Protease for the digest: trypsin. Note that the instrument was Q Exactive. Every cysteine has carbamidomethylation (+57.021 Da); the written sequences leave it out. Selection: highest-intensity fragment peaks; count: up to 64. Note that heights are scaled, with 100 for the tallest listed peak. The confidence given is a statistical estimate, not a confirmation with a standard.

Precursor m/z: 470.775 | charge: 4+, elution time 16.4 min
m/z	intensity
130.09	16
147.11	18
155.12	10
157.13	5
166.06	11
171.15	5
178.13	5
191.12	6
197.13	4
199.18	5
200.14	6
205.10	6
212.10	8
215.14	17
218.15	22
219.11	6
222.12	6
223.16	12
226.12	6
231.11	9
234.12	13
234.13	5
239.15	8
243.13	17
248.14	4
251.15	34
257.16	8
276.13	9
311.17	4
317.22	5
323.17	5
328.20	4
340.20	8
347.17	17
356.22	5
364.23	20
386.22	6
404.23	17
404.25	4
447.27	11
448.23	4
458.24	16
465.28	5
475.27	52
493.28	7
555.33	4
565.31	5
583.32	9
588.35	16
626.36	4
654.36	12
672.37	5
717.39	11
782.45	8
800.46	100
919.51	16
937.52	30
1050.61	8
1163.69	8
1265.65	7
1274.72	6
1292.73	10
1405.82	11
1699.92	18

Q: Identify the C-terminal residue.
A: Lysine, K.

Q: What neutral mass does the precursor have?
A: Neutral mass = 4 × (m/z − 1.00728) = 1879.071 Da.

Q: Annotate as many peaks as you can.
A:
y1 +K 147.11
y2 +A 218.15
y3 +V 317.22
y4 +S 404.25
y6+++ +KG 197.13
y8 +PN 800.46
y9 +H 937.52
y10 +L 1050.61
y11 +I 1163.69
y12 +E 1292.73
y13 +L 1405.82
b2 +KQ 257.16
b3 +F 404.23
b4 +A 475.27
b5 +L 588.35
b6 +E 717.39
y1-NH3 130.09
y2-H2O 200.14
y8-H2O 782.45
y9-H2O 919.51
y12-H2O 1274.72
b2-H2O 239.15
b3-H2O 386.22
b4-NH3 458.24
a4 447.27
FA-CO internal 191.12
PN internal 212.10
LE-CO internal 215.14
FA internal 219.11
LH-CO internal 223.16
LE internal 243.13
QF-CO internal 248.14
LH internal 251.15
QF internal 276.13
PNK internal 340.20
QFA internal 347.17
LEI internal 356.22
ILH internal 364.23
EILH internal 493.28
PNKGSV internal 583.32

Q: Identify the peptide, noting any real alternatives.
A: {"KQFALEILHPNKGSVAK": "99%"}

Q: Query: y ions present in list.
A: y1, y2, y3, y4, y6, y8, y9, y10, y11, y12 and y13.

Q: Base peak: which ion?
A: m/z 800.46 is y8: the last 8 residues (PNKGSVAK), charge 1+.

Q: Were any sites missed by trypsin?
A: 2, after K1 and K12.